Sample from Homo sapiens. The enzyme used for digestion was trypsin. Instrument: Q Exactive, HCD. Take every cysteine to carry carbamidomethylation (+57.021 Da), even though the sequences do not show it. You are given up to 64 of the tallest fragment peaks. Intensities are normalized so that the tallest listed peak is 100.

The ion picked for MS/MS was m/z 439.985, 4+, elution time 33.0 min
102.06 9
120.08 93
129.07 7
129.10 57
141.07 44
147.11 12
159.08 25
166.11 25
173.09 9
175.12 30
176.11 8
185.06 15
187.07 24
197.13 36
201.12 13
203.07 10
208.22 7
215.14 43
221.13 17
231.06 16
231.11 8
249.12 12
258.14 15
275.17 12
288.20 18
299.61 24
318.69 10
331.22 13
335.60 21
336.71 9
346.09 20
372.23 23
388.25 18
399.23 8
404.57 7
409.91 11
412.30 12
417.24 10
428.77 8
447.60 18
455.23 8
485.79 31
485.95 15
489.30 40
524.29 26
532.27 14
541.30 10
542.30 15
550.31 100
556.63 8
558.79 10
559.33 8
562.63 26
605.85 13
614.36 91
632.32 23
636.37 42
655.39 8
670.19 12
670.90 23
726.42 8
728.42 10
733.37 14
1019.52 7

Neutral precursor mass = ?
1755.911 Da, calculated as (m/z − 1.00728) × 4.

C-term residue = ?
R (arginine).

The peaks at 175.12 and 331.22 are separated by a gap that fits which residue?
Peak-to-peak difference 156.10; matches arginine (R), residue mass 156.10.

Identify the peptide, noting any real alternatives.
* AN[Deamidated]DDLKENIAIVERR - 95%

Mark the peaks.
[(550.31, "y9^2"), (614.36, "y10^2"), (485.79, "y8^2"), (175.12, "y1"), (562.63, "y14^3"), (524.29, "y13^3"), (166.11, "y2^2"), (159.08, "a2"), (187.07, "b2"), (372.23, "y6^2"), (670.90, "y11^2"), (346.09, "internal N[Deamidated]DD"), (447.60, "y11^3"), (231.06, "internal N[Deamidated]D"), (542.30, "y4-17"), (485.95, "y12^3"), (258.14, "internal KE"), (331.22, "y2"), (605.85, "y10-17^2"), (409.91, "y10^3"), (541.30, "y9-18^2"), (203.07, "internal N[Deamidated]D-28"), (728.42, "y12^2"), (336.71, "y5^2"), (102.06, "immonium E"), (726.42, "y6-17"), (428.77, "y7^2"), (559.33, "y4"), (655.39, "y5-17")]

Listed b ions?
b2.

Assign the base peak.
The ion y9^2 gives the peak at m/z 550.31; it corresponds to the last 9 residues (ENIAIVERR), charge 2+.

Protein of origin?
Myosin-6 (MYH6, P13533), residues 1665 to 1679; number of other genes with the same peptide: 1.